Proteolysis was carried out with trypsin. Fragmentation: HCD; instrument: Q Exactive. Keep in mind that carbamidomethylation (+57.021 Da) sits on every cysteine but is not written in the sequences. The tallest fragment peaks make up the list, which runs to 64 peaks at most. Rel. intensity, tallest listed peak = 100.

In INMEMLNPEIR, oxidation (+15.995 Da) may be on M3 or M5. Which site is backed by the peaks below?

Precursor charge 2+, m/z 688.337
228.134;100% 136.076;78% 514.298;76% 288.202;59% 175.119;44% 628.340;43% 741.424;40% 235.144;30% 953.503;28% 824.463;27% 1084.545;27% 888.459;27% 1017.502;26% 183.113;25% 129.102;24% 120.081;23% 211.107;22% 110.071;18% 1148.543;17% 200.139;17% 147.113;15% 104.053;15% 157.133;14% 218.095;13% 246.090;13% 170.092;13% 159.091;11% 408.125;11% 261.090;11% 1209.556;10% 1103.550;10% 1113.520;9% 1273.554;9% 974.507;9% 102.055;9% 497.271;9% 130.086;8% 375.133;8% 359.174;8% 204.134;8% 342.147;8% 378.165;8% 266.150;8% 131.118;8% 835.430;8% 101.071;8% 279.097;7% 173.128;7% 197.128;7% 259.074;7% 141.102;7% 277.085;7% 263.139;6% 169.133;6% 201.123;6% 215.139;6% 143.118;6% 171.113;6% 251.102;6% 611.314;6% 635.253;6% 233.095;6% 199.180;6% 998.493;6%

The modification is placed on M5, which gives INMEM[Oxidation]LNPEIR. It is M5, and not M3, that fits b3 at 359.174, y7 at 888.459 and y8 at 1017.502.

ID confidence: 0.99
Ions assigned: imm(E) 102.055; imm(M) 104.053; y1 175.119; a2 200.139; b2-NH3 211.107; int NM-CO 218.095; b2 228.134; int ME-CO 233.095; int NM 246.090; int EM[Oxidation]-H2O 259.074; int ME 261.090; int EM[Oxidation] 277.085; y2 288.202; b3-NH3 342.147; b3 359.174; int NME 375.133; int MEM[Oxidation] 408.125; y4-NH3 497.271; y4 514.298; y5-NH3 611.314; y5 628.340; b5 635.253; y6 741.424; y7-CH4SO 824.463; y7 888.459; y8-CH4SO 953.503; y8 1017.502; y9-CH4SO 1084.545; y9 1148.543